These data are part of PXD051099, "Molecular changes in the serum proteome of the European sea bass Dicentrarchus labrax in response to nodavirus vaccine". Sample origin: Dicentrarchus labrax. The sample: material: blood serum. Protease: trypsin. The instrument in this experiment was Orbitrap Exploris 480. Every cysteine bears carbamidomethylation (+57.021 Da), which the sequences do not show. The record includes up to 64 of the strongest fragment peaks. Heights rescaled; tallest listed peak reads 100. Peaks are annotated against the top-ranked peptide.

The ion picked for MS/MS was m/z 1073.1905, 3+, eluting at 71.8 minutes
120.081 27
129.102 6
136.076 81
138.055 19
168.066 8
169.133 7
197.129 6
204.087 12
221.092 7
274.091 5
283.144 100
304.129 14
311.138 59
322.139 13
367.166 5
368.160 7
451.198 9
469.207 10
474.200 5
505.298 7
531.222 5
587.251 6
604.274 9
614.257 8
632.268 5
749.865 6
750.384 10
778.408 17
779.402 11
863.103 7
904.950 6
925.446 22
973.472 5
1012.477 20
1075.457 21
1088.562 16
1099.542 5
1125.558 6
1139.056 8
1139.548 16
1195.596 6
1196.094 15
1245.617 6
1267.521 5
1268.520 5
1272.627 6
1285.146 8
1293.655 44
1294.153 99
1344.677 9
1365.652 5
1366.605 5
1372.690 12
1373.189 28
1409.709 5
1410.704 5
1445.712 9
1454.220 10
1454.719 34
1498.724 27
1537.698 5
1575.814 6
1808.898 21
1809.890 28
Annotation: y4 = 505.30, y7 = 925.45, y8 = 1012.48, y9 = 1125.56, y12 = 1498.72, y12 2+ = 749.87, y16 = 1808.90, y16 2+ = 904.95, y20 2+ = 1139.06, y23 2+ = 1293.66, y25 2+ = 1372.69, y26 2+ = 1454.22, b2 = 311.14, b3 = 474.20, b4 = 531.22, b5 = 632.27, b11 = 1272.63, b18 2+ = 973.47, b22 2+ = 1195.60, y1-H2O = 129.10, y23-NH3 2+ = 1285.15, y26-NH3 2+ = 1445.71, b5-H2O = 614.26, a2 = 283.14, a5 = 604.27, internal-PV-CO = 169.13, internal-PV = 197.13, internal-YG = 221.09, internal-YGT-H2O = 304.13, internal-YGT = 322.14, internal-FYG = 368.16, internal-FYGT = 469.21, Imm-F = 120.08, Imm-Y = 136.08, y20 2+ isotope = 1139.55, b22 2+ isotope = 1196.09, y23 2+ isotope = 1294.15, y25 2+ isotope = 1373.19, y26 2+ isotope = 1454.72, y16 isotope = 1809.89
ID: YFYGTPVITTEHPGGVPEFISPCYKETK
Probability: 0.99
Also possible: none in contention
Modifications: only the fixed ones
Molecular formula: C150H217N33O44S
Theoretical neutral mass: 3216.5478 Da
Backbone bonds with an ion: 14 of 27
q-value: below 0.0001
Neutral mass: 3216.550 Da
Stretches of unproven order: Y1-F2, P6-I8, T9-E11, P13-V16, P17-E18, C23-Y24, K25-K28